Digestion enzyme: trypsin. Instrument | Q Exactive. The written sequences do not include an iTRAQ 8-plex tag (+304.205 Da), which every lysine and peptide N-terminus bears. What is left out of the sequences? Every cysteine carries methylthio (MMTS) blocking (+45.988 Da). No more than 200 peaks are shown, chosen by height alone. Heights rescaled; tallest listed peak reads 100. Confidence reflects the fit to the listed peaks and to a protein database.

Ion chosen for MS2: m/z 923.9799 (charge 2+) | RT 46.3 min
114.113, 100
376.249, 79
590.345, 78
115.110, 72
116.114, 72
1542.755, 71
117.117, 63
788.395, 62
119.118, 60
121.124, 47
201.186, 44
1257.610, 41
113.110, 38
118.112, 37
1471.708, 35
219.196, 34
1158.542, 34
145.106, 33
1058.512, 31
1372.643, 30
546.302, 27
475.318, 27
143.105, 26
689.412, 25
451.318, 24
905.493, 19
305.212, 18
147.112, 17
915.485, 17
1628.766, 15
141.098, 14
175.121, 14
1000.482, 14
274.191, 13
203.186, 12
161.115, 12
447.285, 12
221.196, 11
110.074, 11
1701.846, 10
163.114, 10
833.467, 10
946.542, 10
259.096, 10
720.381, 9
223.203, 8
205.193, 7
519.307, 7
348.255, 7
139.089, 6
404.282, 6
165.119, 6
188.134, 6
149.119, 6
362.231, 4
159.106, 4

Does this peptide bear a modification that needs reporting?
No, there is none to report.

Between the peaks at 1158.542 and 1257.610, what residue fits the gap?
A difference of 99.068 is observed; it matches valine (V), residue mass 99.068.

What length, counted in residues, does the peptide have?
Residues: 16.

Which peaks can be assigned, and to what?
113.11: reporter; 114.11: reporter; 115.11: reporter; 116.11: reporter; 117.12: reporter; 118.11: reporter; 119.12: reporter; 175.12: y1; 305.21: cleaved tag; 348.26: a1; 376.25: b1; 475.32: b2; 546.30: y5; 590.35: b3; 689.41: b4; 788.40: y8; 1000.48: y10; 1158.54: y12; 1257.61: y13; 1372.64: y14; 1471.71: y15

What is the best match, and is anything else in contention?
* AVDVTGPDGANVQGSR, probability 99%

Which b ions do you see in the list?
b1, b2, b3 and b4.

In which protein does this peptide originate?
Putative transcription factor interactor and regulator CCHC(Zn) family (Lalb_Chr01g0001721, A0A6A5PRL2, Lupinus albus), residues 66 to 81; it is shared, with other genes numbering 4.

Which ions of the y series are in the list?
y1, y5, y8, y10, y12, y13, y14 and y15.